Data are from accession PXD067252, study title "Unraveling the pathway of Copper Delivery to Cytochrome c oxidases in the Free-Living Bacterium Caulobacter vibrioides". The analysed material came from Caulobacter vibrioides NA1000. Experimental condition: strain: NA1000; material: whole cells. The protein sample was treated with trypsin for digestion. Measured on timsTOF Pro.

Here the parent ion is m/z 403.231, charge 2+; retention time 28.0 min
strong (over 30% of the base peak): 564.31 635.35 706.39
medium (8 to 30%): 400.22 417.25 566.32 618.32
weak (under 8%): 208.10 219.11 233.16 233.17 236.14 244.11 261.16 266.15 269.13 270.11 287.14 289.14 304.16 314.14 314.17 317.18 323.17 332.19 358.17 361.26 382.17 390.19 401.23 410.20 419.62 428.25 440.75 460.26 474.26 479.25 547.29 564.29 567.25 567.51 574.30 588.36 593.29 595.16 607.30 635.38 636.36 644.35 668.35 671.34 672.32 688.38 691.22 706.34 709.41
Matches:
  VAAFLER - 0.99
PTMs: none
Calculated mass: 804.4494 Da
Bond coverage: 5 of 6
Identified fragments: {"304.16": "y2", "417.25": "y3", "564.31": "y4", "635.35": "y5", "706.39": "y6", "287.14": "y2-NH3", "400.22": "y3-NH3", "547.29": "y4-NH3", "618.32": "y5-NH3", "688.38": "y6-H2O", "219.11": "int(AF)", "261.16": "int(FL)"}